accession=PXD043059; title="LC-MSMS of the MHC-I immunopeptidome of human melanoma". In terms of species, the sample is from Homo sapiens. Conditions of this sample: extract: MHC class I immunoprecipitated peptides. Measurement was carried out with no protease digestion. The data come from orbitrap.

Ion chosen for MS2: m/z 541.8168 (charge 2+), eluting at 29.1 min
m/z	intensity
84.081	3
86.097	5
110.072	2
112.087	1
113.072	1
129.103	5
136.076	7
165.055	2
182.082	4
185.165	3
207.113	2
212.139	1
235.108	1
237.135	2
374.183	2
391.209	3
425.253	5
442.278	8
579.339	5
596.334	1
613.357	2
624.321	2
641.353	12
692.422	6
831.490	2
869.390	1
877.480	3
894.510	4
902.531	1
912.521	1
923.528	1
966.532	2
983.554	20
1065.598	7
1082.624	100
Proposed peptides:
  YARLHPRAV | very high, 99%
Explained intensity: 76%
Protein: Ubiquitin-ribosomal protein eL40 fusion protein (UBA52, P62987)
Residues: 100-108
Organism: Homo sapiens
Labelled peaks: 86.097 [L/I immonium]; 110.072 [H immonium]; 112.087 [R-NH3 immonium]; 136.076 [Y immonium]; 207.113 [a2]; 235.108 [b2]; 374.183 [b3-NH3]; 391.209 [b3]; 425.253 [y4-NH3]; 442.278 [y4]; 579.339 [y5]; 613.357 [a5]; 624.321 [b5-NH3]; 641.353 [b5]; 692.422 [y6]; 831.490 [y7-NH3]; 877.480 [b7-NH3]; 894.510 [b7]; 902.531 [y8-NH3]; 1082.624 [p]